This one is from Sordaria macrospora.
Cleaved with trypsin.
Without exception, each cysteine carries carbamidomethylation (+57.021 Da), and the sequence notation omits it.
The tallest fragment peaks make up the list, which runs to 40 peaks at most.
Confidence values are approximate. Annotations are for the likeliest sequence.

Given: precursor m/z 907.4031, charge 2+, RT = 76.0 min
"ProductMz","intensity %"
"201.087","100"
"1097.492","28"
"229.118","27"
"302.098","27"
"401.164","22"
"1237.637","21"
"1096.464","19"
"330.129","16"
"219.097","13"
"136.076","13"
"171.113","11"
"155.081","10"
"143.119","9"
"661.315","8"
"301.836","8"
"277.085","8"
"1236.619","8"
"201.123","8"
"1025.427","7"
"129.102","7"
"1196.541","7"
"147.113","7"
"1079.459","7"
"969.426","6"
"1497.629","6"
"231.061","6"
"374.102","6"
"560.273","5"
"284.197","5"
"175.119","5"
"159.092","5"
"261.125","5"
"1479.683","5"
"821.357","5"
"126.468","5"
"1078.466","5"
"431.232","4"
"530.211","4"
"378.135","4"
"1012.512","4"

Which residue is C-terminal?
Alanine, A.

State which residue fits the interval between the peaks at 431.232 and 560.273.
Gap 129.041: glutamate (E), residue mass 129.043.

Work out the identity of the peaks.
143.119: a2, 171.113: b2, 201.087: y2-H2O, 201.123: internal-VE-CO, 219.097: y2, 229.118: internal-VE, 231.061: internal-DD, 261.125: internal-IM(+15.99), 277.085: internal-M(+15.99)E, 284.197: b3, 302.098: internal-DDA, 330.129: internal-VDD, 378.135: internal-M(+15.99)ET, 401.164: internal-AVDD, 431.232: b4, 560.273: b5, 661.315: b6, 821.357: b7, 1025.427: b9, 1078.466: b10-H2O, 1096.464: b10

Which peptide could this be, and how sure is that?
GIIM(+15.99)ETCFGAVDDAVEA (confidence 99%)